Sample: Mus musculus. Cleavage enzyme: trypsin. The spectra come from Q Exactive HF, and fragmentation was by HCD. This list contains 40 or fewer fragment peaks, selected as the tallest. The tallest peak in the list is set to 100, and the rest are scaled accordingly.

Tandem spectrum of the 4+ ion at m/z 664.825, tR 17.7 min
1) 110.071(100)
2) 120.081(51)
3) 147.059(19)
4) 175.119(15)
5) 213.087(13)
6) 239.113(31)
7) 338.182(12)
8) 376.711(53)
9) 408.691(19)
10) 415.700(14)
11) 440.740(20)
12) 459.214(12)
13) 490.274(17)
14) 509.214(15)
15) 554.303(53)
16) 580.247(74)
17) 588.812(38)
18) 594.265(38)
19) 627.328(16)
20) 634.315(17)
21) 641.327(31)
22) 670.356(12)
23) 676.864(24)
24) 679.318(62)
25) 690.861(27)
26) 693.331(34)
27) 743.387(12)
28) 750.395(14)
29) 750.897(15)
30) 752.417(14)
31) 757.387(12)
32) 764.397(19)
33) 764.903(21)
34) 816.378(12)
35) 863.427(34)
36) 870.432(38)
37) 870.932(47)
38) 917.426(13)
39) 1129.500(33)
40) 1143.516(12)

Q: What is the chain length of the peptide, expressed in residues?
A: Number of residues: 23.

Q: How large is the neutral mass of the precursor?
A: 2655.271 Da. Working: subtract the proton mass 1.00728 from the m/z, then multiply by 4.

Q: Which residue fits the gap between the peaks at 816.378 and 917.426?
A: The observed gap, 101.048, agrees with the residue mass of threonine (T), 101.048.

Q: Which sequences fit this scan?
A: RGGRPLDQVQC(pam)VFPDTHVAC(cam)SSR
Posterior probability: 90%

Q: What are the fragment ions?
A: immonium H 110.071 | immonium F 120.081 | y1 175.119 | int PD 213.087 | int TH 239.113 | int THV 338.182 | b7²⁺ 376.711 | y7²⁺ 408.691 | b8²⁺ 440.740 | y8²⁺ 459.214 | b9²⁺ 490.274 | y4 509.214 | b10²⁺ 554.303 | y5 580.247 | b11²⁺ 641.327 | y6 679.318 | b12²⁺ 690.861 | b7 752.417 | b13²⁺ 764.397 | b13²⁺ iso1 764.903 | y7 816.378 | b15²⁺ 870.432 | b15²⁺ iso1 870.932 | y8 917.426 | y10 1129.500

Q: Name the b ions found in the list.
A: b7, b8, b9, b10, b11, b12, b13 and b15.

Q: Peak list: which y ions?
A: y1, y4, y5, y6, y7, y8 and y10.

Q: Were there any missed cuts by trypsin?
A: 1, namely after R1.

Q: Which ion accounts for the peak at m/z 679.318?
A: Peak m/z 679.318 -> y6: the last 6 residues (VACSSR), charge 1+.